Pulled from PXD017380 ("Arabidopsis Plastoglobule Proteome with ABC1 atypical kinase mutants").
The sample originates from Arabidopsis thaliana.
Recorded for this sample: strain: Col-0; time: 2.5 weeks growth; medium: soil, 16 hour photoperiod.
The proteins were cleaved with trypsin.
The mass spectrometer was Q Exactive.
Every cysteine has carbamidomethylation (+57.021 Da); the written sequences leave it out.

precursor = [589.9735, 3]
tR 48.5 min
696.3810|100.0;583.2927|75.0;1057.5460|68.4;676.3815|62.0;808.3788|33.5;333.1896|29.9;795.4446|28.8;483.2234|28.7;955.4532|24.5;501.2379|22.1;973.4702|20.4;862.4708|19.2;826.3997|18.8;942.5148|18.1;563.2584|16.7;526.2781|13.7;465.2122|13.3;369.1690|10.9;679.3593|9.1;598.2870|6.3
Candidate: EEKNPIDFVLGFMTK - near certain, 99%
Calculated monoisotopic mass: 1766.8913 Da | Precursor error: +4.2 ppm | Share of listed intensity explained: 75% | Cleavages seen: 8 of 14 | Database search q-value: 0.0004 | Stretches of unproven order: E1-N4, F12-K15
Labelled peaks: 483.2234: b4-H2O; 501.2379: b4; 526.2781: y4; 583.2927: y5; 598.2870: b5; 679.3593: y6-NH3; 696.3810: y6; 795.4446: y7; 808.3788: b7-H2O; 826.3997: b7; 942.5148: y8; 955.4532: b8-H2O; 973.4702: b8; 1057.5460: y9